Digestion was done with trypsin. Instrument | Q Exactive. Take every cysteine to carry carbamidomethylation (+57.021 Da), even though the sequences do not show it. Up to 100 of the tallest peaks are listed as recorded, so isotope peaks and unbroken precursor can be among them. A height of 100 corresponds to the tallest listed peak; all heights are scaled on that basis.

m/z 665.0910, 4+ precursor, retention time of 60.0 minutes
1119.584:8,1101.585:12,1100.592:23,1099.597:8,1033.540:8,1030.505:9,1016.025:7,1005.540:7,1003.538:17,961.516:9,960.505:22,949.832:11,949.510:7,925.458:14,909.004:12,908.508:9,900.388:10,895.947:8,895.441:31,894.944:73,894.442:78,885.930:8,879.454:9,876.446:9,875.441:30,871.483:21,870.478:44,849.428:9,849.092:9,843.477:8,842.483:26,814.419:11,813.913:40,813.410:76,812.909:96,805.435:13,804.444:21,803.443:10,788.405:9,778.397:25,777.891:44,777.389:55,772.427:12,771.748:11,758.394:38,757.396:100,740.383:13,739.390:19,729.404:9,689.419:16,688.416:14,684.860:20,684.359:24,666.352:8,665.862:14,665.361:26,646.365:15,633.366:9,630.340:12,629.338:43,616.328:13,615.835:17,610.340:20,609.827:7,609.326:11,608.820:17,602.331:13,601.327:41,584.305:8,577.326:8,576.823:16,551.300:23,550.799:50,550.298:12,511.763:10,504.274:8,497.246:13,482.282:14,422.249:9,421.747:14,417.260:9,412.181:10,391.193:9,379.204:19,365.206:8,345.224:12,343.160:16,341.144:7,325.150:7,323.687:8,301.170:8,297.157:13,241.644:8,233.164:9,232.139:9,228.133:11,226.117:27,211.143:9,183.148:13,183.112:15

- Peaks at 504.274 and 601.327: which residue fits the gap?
  Taking the difference yields 97.053, in agreement with proline (P), residue mass 97.053.

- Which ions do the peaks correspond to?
  183.148 internal PL-CO
211.143 internal PL
233.164 a2+
301.170 y5++
341.144 internal PDQ
379.204 b6++
391.193 y3+
417.260 b3+
497.246 internal RPDQ
504.274 y4+
550.298 y9-NH3++
584.305 y5-NH3+
601.327 y5+
602.331 y5+ 13C
615.835 y10++
629.338 b5+
630.340 b5+ 13C
684.359 y11++
684.860 y11++ 13C
729.404 a6+
739.390 b6-H2O+
757.396 b6+
758.394 b6+ 13C
777.389 y13++
777.891 y13++ 13C
778.397 y13++ 13C2
812.909 y14++
813.410 y14++ 13C
813.913 y14++ 13C2
814.419 y14++ 13C3
842.483 a7+
870.478 b7+
871.483 b7+ 13C
885.930 y15-NH3++
894.442 y15++
894.944 y15++ 13C
895.441 y15++ 13C2
895.947 y15++ 13C3
960.505 y8+
961.516 y8+ 13C
1033.540 b8+
1099.597 y9-NH3+

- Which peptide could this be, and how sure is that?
  #1 LFRPDQIYAGEHNRPYVPLSER (0.99)

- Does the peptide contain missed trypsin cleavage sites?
  Zero.

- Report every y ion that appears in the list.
  y3, y4, y5, y8, y10, y11, y13, y14 and y15.

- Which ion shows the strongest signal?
  Peak at m/z 757.396, assigned b6+: the first 6 residues (LFRPDQ), charge 1+.